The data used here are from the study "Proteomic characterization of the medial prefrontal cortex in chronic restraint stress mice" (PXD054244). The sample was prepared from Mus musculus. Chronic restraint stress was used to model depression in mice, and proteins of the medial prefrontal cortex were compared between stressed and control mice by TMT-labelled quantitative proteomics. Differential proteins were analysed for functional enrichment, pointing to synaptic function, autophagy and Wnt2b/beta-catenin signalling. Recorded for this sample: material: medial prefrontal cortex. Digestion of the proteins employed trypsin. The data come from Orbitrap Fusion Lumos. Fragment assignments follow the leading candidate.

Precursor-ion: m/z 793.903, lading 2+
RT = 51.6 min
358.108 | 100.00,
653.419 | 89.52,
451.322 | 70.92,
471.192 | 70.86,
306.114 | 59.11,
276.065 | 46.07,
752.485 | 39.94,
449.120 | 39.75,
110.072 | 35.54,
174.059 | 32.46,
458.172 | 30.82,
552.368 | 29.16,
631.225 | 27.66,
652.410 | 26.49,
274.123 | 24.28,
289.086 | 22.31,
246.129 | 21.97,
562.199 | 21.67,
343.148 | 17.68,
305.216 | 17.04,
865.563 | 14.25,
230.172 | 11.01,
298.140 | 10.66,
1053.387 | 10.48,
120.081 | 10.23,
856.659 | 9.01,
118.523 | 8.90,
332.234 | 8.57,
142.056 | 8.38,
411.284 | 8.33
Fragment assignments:
y1 451.322
y2 552.368
y3 653.419
y4 752.485
y5 865.563
b1 174.059
b2 289.086
b3 449.120
b4 562.199
intact tag 305.216
Peptide call: [+42.0106]-MDC[+57.0215]LC[+57.0215]IVTTK[+304.2071]
Confidence: 99%
Formula: C60[13C]7H116N14[15N]2O21S3
Calculated mass: 1585.7839 Da
Explained intensity: 41%
Backbone bonds with an ion: 9 of 9
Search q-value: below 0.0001